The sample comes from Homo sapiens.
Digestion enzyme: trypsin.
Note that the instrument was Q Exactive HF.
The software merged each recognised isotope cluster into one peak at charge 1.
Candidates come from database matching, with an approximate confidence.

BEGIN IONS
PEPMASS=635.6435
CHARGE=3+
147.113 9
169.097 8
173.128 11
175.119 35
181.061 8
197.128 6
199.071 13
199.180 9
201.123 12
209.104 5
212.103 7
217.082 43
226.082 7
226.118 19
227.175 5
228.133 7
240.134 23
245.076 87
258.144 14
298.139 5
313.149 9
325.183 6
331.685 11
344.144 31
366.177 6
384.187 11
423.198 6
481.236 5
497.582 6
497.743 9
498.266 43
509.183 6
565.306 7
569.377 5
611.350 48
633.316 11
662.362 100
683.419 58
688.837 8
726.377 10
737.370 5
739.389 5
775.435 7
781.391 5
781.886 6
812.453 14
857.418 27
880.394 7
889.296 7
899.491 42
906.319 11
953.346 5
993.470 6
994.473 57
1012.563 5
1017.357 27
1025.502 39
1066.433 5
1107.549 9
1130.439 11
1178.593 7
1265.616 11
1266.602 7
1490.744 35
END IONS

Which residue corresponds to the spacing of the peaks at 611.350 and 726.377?
A residue mass of 115.027, that of aspartate (D), matches the observed gap of 115.027.

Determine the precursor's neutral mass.
(m/z − 1.00728) × 3 = 1903.909 Da.

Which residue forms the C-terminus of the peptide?
Arginine, R.

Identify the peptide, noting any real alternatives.
DEVAPQSAIHMDLPPER 0.99

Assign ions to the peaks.
175.12 y1 +R | 498.27 y4 +PPE | 611.35 y5 +L | 726.38 y6 +D | 857.42 y7 +M | 994.47 y8 +H | 497.74 y8++ | 1107.55 y9 +I | 1178.59 y10 +A | 1265.62 y11 +S | 633.32 y11++ | 1490.74 y13 +PQ | 781.39 y14++ +A | 245.08 b2 +DE | 344.14 b3 +V | 384.19 y3-NH3 | 481.24 y4-NH3 | 688.84 y12-NH3++ | 217.08 a2 | 169.10 internal AP | 226.12 internal PQ | 313.15 internal PQS | 781.89 y14++ isotope

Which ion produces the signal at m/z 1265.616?
The ion y11 accounts for m/z 1265.616: the last 11 residues (SAIHMDLPPER), charge 1+.